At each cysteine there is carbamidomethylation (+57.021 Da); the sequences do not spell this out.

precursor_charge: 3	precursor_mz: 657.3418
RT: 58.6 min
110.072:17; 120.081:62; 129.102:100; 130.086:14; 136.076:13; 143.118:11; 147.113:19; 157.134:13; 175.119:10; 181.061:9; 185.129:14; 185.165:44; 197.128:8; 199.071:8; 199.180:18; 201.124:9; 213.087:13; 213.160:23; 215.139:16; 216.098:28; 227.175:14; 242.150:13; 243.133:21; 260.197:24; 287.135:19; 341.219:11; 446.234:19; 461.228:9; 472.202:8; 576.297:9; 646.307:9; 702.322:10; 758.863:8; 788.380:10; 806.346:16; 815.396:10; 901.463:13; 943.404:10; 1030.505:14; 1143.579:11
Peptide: VLQLLLEAFHCAEPSSR
Estimated confidence: 99%
Modified residues: only the fixed ones
Molecular formula: C87H140N24O26S
Theoretical neutral mass: 1969.0091 Da
Precursor error: -2.8 ppm
Explained intensity: 34%
Neutral mass: 1969.004 Da
Stretches of unproven order: V1-L2, L6-F9, C11-E13, P14-S16
Peak assignments: imm H 110.072; imm F 120.081; y1 175.119; a2 185.165; b2 213.160; b3 341.219; y4 446.234; y8^2 472.202; y12^2 702.322; y13^2 758.863; y7 806.346; y8 943.404

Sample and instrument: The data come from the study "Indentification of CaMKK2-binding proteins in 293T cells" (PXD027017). Sample origin: Homo sapiens. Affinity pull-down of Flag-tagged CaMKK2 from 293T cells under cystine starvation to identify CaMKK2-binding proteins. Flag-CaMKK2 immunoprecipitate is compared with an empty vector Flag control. Experimental condition: strain: HEK293T; material: cells; genotype: Flag empty vector; treatment: pull-down control (Flag empty vector); extract: anti-Flag immunoprecipitate. Digestion was done with trypsin. Setup: Q Exactive, HCD.